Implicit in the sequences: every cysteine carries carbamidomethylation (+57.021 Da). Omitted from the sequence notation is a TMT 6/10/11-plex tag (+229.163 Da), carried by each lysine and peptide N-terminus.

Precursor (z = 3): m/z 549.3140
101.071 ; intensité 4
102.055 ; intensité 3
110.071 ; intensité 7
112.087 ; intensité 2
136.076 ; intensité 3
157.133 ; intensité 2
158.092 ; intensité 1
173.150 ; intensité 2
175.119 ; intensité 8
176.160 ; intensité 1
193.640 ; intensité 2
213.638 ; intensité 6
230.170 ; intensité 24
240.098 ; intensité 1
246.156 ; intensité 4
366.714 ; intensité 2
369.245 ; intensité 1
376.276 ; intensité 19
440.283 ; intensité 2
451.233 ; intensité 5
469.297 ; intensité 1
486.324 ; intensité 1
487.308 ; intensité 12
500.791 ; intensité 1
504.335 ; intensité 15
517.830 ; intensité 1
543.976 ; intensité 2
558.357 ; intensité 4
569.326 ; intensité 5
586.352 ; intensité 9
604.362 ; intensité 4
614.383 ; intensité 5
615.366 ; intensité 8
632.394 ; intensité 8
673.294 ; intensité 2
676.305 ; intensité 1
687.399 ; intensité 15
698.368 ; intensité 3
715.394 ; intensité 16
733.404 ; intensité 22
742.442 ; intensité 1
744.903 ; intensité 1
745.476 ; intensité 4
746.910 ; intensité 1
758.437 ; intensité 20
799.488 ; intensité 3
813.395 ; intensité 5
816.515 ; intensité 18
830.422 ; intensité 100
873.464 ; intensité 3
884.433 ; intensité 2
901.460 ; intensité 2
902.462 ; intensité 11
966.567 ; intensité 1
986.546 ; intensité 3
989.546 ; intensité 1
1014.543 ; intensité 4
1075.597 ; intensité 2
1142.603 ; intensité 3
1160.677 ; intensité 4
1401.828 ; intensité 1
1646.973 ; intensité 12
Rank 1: RAEEN(deam)ALQQK
Certainty: 99%
Alternatives: none
Precursor mass error: +0.1 ppm; Matched intensity: 71%; Cleavages seen: 8 of 9; Source protein: Desmoplakin (DSP, P15924); Location: 1269-1278
Explained peaks:
  101.07 imm Q
  102.06 imm E
  112.09 imm R-NH3
  193.64 b1++
  230.17 whole tag
  376.28 y1
  440.28 b2-NH3
  451.23 b6++
  486.32 y2-H2O
  487.31 y2-NH3
  504.34 y2
  558.36 a3
  569.33 b3-NH3
  586.35 b3
  614.38 y3-H2O
  615.37 y3-NH3
  632.39 y3
  687.40 a4
  698.37 b4-NH3
  715.39 b4
  745.48 y4
  799.49 y5-NH3
  813.40 b5-NH3
  816.52 y5
  830.42 b5
  873.46 a6
  884.43 b6-NH3
  901.46 b6
  986.55 a7
  1014.54 b7
  1142.60 b8

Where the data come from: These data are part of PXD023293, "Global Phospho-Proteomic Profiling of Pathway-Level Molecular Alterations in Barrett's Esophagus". The biological material was derived from Homo sapiens. Experimental condition: material: esophageal biopsy; multiplexed: Barrett's esophagus, paired adjacent normal and non-Barrett's control biopsies. Proteins were digested with trypsin. Which instrument? Q Exactive HF-X. Processing: isotope clusters collapsed and converted to charge 1; other peaks left as measured.